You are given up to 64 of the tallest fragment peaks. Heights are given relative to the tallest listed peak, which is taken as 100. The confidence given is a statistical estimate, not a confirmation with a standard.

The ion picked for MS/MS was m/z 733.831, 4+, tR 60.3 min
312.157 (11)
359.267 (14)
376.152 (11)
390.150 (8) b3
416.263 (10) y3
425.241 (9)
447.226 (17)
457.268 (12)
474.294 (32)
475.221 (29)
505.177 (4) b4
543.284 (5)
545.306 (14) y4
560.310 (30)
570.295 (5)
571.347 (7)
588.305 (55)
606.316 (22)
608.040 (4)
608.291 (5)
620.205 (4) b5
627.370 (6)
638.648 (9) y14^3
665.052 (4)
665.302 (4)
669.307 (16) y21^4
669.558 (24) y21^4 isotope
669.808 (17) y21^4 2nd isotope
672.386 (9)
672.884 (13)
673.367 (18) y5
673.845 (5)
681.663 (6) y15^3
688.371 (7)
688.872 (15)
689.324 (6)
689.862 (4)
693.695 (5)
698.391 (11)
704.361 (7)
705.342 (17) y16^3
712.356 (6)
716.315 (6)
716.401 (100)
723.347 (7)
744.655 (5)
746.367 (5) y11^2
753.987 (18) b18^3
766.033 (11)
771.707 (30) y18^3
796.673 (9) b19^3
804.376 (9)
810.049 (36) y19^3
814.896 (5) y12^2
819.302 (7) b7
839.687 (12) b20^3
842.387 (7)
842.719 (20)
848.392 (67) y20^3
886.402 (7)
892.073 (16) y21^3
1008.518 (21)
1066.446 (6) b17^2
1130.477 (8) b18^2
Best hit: [Gln->pyro-Glu]-QFMDDQAAEREHEREEFQQEIQR (prob. 99%)
PTMs: cyclisation to pyroglutamate on the N-terminus; Share of listed intensity explained: 39%; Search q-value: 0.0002; Protein's organism: Mus musculus; Measured neutral mass: 2931.295 Da

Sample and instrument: Sampled organism(s): Mus musculus. Sample conditions: strain: mouse embryonic stem cells; material: nuclear extract; treatment: DSSO cross-linking; extract: anti-ARID1A immunoprecipitation, high-pH reversed-phase fractionated. Protein cleavage by trypsin. These are CID spectra acquired on Orbitrap Fusion Lumos.